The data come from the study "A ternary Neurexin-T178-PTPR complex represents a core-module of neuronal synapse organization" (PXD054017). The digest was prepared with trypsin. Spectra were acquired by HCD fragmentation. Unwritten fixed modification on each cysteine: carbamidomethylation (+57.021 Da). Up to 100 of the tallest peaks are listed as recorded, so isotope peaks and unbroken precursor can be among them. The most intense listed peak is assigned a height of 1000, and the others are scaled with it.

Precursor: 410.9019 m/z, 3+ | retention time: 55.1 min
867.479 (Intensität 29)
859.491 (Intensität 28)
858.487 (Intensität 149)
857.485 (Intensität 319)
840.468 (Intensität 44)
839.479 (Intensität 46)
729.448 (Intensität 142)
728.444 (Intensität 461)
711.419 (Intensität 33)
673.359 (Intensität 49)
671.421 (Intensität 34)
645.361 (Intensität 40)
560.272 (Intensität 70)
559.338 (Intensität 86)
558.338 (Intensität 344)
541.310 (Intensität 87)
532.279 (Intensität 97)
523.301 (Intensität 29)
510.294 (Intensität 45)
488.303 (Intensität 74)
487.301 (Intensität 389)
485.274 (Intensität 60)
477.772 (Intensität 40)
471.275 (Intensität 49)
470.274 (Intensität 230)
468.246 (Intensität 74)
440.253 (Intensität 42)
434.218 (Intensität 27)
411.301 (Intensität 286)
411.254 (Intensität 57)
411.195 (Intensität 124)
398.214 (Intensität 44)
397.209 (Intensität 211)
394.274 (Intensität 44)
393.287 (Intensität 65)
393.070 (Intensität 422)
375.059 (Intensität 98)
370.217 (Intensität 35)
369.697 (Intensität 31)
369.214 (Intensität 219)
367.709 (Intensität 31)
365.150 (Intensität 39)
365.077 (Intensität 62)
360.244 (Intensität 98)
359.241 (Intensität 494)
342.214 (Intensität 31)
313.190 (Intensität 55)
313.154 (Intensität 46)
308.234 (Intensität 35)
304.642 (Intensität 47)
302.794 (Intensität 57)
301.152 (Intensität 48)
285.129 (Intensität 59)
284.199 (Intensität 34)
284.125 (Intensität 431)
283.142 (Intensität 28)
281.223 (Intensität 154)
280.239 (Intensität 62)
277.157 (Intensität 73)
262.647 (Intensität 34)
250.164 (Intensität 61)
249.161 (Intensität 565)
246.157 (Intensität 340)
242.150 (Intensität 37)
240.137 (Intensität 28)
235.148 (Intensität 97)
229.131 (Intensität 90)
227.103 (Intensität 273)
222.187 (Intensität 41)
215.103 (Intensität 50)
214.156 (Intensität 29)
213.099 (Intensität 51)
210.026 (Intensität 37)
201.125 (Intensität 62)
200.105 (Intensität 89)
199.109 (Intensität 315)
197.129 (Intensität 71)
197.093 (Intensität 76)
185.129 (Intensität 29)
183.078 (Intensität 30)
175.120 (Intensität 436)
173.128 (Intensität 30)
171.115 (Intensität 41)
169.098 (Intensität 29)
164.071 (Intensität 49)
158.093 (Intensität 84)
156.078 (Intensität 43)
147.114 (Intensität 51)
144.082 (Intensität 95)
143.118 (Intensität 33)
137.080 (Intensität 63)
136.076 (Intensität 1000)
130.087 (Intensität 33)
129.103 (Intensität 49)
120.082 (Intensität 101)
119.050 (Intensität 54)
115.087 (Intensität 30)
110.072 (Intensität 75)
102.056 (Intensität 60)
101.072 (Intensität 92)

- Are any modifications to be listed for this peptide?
  The answer is no.

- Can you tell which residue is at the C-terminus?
  That is arginine (R).

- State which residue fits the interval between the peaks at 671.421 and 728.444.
  Here the gap is 57.023, a match for glycine (G) with its residue mass of 57.021.

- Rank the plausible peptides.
  * LYPEGLAQLAR [0.99]

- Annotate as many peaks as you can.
  101.07 -> Imm-Q, 102.06 -> Imm-E, 136.08 -> Imm-Y, 137.08 -> Imm-Y+i, 143.12 -> GL-CO internal, 158.09 -> y1-NH3, 171.12 -> GL internal, 175.12 -> y1, 185.13 -> LA internal, 199.11 -> PE-CO internal, 200.11 -> AQ internal, 214.16 -> QL-CO internal, 227.10 -> PE internal, 229.13 -> y2-NH3, 242.15 -> QL internal, 246.16 -> y2, 249.16 -> a2, 250.16 -> a2+i, 277.16 -> b2, 284.13 -> PEG internal, 285.13 -> PEG internal+i, 313.19 -> LAQ internal, 342.21 -> y3-NH3, 359.24 -> y3, 360.24 -> y3+i, 397.21 -> PEGL internal, 398.21 -> PEGL internal+i, 468.25 -> PEGLA internal, 470.27 -> y4-NH3, 471.28 -> y4-NH3+i, 477.77 -> y9²⁺, 487.30 -> y4, 488.30 -> y4+i, 532.28 -> a5, 541.31 -> y5-NH3, 558.34 -> y5, 559.34 -> y5+i, 560.27 -> b5, 645.36 -> a6, 671.42 -> y6, 673.36 -> b6, 711.42 -> y7-NH3, 728.44 -> y7, 729.45 -> y7+i, 839.48 -> y8-H2O, 840.47 -> y8-NH3, 857.49 -> y8, 858.49 -> y8+i, 859.49 -> y8+2i

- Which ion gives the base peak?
  Peak m/z 136.076 -> Imm-Y: the immonium ion of tyrosine.

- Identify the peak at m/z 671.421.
  m/z 671.421 represents y6, namely the last 6 residues (LAQLAR), charge 1+.

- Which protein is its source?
  V-type proton ATPase subunit d 1 (Atp6v0d1, P51863, Mus musculus), residues 247 to 257; the same sequence is also encoded elsewhere (other genes: 1).